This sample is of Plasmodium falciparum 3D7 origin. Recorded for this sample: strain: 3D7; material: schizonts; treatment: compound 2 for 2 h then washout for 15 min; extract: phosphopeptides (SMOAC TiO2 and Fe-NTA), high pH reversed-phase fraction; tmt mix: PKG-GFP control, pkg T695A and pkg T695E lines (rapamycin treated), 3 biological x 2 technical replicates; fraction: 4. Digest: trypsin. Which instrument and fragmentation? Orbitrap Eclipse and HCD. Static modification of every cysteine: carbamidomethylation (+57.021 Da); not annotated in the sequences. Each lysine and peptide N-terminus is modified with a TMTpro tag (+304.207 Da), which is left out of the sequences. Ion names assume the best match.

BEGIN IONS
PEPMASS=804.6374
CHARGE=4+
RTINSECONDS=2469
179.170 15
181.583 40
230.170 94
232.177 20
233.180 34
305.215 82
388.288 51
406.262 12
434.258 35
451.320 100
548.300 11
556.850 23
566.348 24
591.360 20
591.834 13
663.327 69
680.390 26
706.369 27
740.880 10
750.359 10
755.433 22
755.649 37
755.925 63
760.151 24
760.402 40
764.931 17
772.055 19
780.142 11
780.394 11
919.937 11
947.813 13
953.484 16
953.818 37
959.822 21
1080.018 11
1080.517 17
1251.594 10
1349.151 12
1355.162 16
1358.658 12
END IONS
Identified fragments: 451.320 (y1 +K), 566.348 (y2 +D), 680.390 (y3 +N), 556.850 (y4^2 +K), 434.258 (b1 +E), 548.300 (b2 +N), 663.327 (b3 +D), 750.359 (b4 +S), 591.834 (b5^2 +K), 706.369 (b7^2 +ND), 591.360 (y5-98^2), 740.880 (b8-98^2), 919.937 (b11-98^2), 406.262 (a1), 780.142 (precursor-98^4), 305.215 (cleaved tag), 780.394 (precursor-98^4 13C)
Match: ENDSKNDS[+79.9663]ENDS[+79.9663]KNDK
P(correct): 99%
Modified residues: phosphorylation on S8 and phosphorylation on S12 | Molecular formula: C101[13C]28H213N27[15N]8O54P2 | Share of listed intensity explained: 44% | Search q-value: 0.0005 | Protein: Uncharacterized protein (PF3D7_1014900, Q8IJP6) | Position in protein: 480-495 | Measured neutral mass: 3214.520 Da